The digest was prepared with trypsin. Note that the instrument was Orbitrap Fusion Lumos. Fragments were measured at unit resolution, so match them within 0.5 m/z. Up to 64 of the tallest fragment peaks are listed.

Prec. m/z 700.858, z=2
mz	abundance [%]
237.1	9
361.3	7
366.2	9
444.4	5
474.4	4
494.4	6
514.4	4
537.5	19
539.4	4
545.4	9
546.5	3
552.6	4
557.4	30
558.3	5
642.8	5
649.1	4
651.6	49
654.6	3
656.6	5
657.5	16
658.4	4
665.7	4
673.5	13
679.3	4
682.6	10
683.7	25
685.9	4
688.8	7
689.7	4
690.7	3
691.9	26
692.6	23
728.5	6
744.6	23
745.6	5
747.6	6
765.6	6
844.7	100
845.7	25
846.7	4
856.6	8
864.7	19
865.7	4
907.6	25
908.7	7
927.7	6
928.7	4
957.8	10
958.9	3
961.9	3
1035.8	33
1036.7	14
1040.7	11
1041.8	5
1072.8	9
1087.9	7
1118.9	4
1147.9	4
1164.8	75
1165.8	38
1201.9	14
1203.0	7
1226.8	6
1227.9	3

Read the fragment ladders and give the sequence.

For precursor m/z 700.858 and charge 2+: neutral mass 1399.701 Da.

y ions read from the C-terminal end; the starting point is water plus a proton (19.018):
y2 361.3: +342.3 = a gap, perhaps R + W
y3 474.4: +113.1 = L/I
y4 545.4: +71.0 = A
y5 673.5: +128.1 = K/Q
y6 744.6: +71.1 = A
y7 907.6: +163.0 = Y
y8 1035.8: +128.2 = K/Q
y9 1164.8: +129.0 = E
Difference between MH+ and the last y ion: 235.9 = a gap, perhaps H + V

The b ions, taken from the N-terminus, build up from a proton (1.007):
b2 237.1: +236.1 = a gap, perhaps H + V
b3 366.2: +129.1 = E
b4 494.4: +128.2 = K/Q
b5 657.5: +163.1 = Y
b6 728.5: +71.0 = A
b7 856.6: +128.1 = K/Q
b8 927.7: +71.1 = A
b9 1040.7: +113.0 = L/I
b10 1226.8: +186.1 = W
MH+ - H2O - last b ion: 155.9 = R

Result: <gap 236.1>E(K/Q)YA(K/Q)ALWR, incomplete where a mass is shown. Leu and Ile weigh the same, so both are written L.

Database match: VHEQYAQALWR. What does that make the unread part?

236.1 Da is VH, whose residues add up to 236.127.
Whole peptide: calculated 1399.700 Da, measured 1399.701.

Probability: 99%
Assignments: b(2) 237.1 | y(2) 361.3 | b(3) 366.2 | y(3) 474.4 | b(4) 494.4 | y(4) 545.4 | y(4) iso1 546.5 | y(10)++ 651.6 | b(5) 657.5 | b(5) iso1 658.4 | y(5) 673.5 | p-H2O++ 691.9 | b(6) 728.5 | y(6) 744.6 | y(6) iso1 745.6 | b(7) 856.6 | y(7) 907.6 | y(7) iso1 908.7 | b(8) 927.7 | b(8) iso1 928.7 | y(8) 1035.8 | y(8) iso1 1036.7 | b(9) 1040.7 | b(9) iso1 1041.8 | y(9) 1164.8 | y(9) iso1 1165.8 | b(10) 1226.8 | b(10) iso1 1227.9